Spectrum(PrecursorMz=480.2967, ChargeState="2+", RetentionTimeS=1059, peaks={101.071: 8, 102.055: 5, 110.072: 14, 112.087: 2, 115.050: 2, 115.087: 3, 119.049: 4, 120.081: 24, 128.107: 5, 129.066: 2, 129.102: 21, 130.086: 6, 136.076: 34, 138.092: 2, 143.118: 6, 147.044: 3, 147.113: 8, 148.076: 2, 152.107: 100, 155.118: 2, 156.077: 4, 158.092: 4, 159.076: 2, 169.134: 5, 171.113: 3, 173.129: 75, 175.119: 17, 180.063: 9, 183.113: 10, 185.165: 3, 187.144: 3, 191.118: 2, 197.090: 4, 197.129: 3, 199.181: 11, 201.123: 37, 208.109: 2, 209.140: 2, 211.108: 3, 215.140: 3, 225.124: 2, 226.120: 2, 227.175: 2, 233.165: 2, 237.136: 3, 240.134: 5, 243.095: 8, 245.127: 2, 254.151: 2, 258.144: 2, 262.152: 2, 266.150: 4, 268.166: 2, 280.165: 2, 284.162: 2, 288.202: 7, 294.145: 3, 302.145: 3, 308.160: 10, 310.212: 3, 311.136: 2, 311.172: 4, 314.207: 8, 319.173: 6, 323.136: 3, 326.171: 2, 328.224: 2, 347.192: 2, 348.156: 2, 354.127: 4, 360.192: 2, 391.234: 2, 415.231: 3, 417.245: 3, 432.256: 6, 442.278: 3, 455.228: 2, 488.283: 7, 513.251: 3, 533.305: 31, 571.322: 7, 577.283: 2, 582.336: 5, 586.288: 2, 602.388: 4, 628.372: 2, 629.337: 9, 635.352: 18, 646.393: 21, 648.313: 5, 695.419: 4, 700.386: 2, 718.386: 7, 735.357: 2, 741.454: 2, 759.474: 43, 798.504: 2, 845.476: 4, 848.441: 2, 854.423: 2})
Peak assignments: 175.119 y1; 262.152 y2; 319.173 y3; 432.256 y4; 533.305 y5; 646.393 y6; 759.474 y7; 201.123 b2; 314.207 b3; 158.092 y1-NH3; 245.127 y2-NH3; 302.145 y3-NH3; 415.231 y4-NH3; 628.372 y6-H2O; 183.113 b2-H2O; 173.129 a2; 240.134 LGS-H2O internal; 258.144 LGS internal; 310.212 LIT-H2O internal; 328.224 LIT internal; 112.087 imm. R-NH3
Proposed peptide: TVLITLGSR (prob. 99%)
Mods: none
Formula: C42H78N12O13
Calculated monoisotopic mass: 958.5811 Da
Backbone bonds with an ion: 7 of 8
Protein match: Ribokinase (rbsK, P0A9J7)
Species: Escherichia coli
Order not shown by the fragments: T1-V2

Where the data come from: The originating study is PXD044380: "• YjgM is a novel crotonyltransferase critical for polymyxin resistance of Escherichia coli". In terms of species, the sample is from Escherichia coli. Recorded for this sample: material: whole-cell protein; genotype: wild type; extract: crotonyl-lysine peptide enrichment. enzyme=trypsin. Instrument used: Q Exactive. Fragmentation used: HCD.